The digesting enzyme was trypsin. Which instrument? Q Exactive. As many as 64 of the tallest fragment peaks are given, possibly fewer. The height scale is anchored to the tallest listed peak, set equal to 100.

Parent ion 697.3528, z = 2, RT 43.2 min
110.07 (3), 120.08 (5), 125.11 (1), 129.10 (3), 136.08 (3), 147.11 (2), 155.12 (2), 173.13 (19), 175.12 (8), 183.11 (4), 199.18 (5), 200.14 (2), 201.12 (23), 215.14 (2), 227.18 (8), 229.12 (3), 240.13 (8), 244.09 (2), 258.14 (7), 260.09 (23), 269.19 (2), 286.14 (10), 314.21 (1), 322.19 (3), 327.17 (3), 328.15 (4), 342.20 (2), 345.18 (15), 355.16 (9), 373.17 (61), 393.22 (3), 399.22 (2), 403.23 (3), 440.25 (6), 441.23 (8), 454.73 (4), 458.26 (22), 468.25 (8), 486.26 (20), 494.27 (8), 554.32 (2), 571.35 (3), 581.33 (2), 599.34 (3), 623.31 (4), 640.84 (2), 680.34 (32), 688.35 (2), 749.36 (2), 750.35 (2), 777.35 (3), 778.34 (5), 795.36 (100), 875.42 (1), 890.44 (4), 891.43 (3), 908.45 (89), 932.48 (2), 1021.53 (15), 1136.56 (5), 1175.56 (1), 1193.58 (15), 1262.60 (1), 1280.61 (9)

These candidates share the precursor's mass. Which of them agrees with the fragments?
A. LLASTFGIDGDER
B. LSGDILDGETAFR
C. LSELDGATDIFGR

Candidate B, LSGDILDGETAFR. Ion types: b and y; matched: 3 for A, 18 for B and 4 for C.

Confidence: 0.99
Peak assignments: 175.12 = y1 | 322.19 = y2 | 393.22 = y3 | 494.27 = y4 | 623.31 = y5 | 680.34 = y6 | 795.36 = y7 | 908.45 = y8 | 454.73 = y8^2 | 1021.53 = y9 | 1136.56 = y10 | 1193.58 = y11 | 1280.61 = y12 | 201.12 = b2 | 258.14 = b3 | 373.17 = b4 | 486.26 = b5 | 599.34 = b6 | 777.35 = y7-H2O | 778.34 = y7-NH3 | 890.44 = y8-H2O | 1175.56 = y11-H2O | 1262.60 = y12-H2O | 183.11 = b2-H2O | 240.13 = b3-H2O | 355.16 = b4-H2O | 468.25 = b5-H2O | 581.33 = b6-H2O | 173.13 = a2 | 345.18 = a4 | 458.26 = a5 | 571.35 = a6 | 688.35 = p-H2O^2 | 199.18 = int. IL-CO | 227.18 = int. IL | 229.12 = int. DI | 260.09 = int. SGD | 286.14 = int. GDI | 342.20 = int. DIL | 399.22 = int. GDIL | 120.08 = imm. F | 891.43 = y8-H2O isotope